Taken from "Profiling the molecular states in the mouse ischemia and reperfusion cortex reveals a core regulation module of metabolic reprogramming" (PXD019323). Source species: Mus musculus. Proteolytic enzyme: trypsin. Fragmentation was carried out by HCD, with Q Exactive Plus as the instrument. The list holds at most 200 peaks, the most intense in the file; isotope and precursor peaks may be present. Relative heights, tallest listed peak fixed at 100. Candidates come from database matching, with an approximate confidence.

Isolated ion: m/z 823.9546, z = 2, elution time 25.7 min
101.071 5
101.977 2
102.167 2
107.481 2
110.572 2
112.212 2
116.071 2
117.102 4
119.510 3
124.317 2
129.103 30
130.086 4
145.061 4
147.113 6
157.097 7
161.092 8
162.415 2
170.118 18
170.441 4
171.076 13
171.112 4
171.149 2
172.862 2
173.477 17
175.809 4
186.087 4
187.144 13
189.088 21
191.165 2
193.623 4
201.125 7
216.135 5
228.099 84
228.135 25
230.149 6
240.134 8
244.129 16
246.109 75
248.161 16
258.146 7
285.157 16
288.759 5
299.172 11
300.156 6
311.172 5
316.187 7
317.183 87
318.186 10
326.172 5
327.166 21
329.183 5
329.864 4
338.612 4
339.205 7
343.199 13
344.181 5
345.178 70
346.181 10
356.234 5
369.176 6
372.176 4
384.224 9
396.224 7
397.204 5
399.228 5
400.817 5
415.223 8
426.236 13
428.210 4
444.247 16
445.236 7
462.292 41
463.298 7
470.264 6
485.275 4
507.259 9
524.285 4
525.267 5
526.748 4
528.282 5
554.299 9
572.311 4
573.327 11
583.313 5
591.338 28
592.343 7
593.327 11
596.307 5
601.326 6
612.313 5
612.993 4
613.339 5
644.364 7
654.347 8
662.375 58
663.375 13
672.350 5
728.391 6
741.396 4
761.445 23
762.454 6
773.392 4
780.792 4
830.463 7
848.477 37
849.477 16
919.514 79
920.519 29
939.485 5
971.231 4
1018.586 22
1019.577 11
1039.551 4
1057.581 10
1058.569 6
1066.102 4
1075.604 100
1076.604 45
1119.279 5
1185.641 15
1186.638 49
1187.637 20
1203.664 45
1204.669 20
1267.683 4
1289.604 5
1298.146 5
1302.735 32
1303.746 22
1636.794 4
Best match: TSGVVQGVASVAEK[+86.0368]TK
Match confidence: 90%
Modifications: hydroxyisobutyrylation on K14 | Chemical formula: C70H123N19O26 | Precursor error: +3.6 ppm | Share of listed intensity explained: 82% | Backbone bonds with an ion: 14 of 15 | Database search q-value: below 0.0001 | Protein match: Beta-synuclein (Sncb, Q91ZZ3) | Protein positions: 44-59 | Measured neutral mass: 1645.895 Da | Order not fixed by the main ion series: T1-S2
Explained peaks:
  1075.604 y10
  317.183 a4
  228.099 b3-H2O
  919.514 y8
  246.109 b3
  345.178 b4
  662.375 y5
  1186.638 y11-NH3
  1203.664 y11
  1076.604 y10 13C
  462.292 y3
  848.477 y7
  1302.735 y12
  129.103 y1-H2O
  920.519 y8 13C
  591.338 y4
  228.135 int(VQ)
  761.445 y6
  1018.586 y9
  1303.746 y12 13C
  189.088 b2
  327.166 b4-H2O
  1187.637 y11-NH3 13C
  1204.669 y11 13C
  444.247 b5
  248.161 y2
  285.157 int(VQG)
  244.129 int(SGV)
  849.477 y7 13C
  1185.641 y11-H2O
  343.199 int(SGVV)
  171.076 b2-H2O
  663.375 y5 13C
  426.236 b5-H2O
  573.327 y4-H2O
  593.327 y11-H2O(2+)
  1057.581 y10-H2O
  318.186 a4 13C
  346.181 b4 13C
  554.299 b6-H2O
  384.224 int(GVVQ)
  161.092 a2
  240.134 int(VAS-H2O)
  415.223 int(AEK[+86.0368])
  830.463 y7-H2O
  463.298 y3 13C
  157.097 int(GV)
  316.187 int(K[+86.0368]T)
  644.364 y5-H2O
  592.343 y4 13C
  258.146 int(VAS)
  147.113 y1
  762.454 y6 13C
  728.391 b8
  300.156 int(VAE)
  1058.569 y10-NH3
  230.149 y2-H2O
  344.181 int(EK[+86.0368])
  101.071 immonium Q
  329.183 int(ASVA)
  326.172 int(EK[+86.0368]-H2O)
  186.087 int(QG)
  130.086 y1-NH3
  145.061 int(SG)
  572.311 b6
  171.112 int(VA)
  1039.551 b12-NH3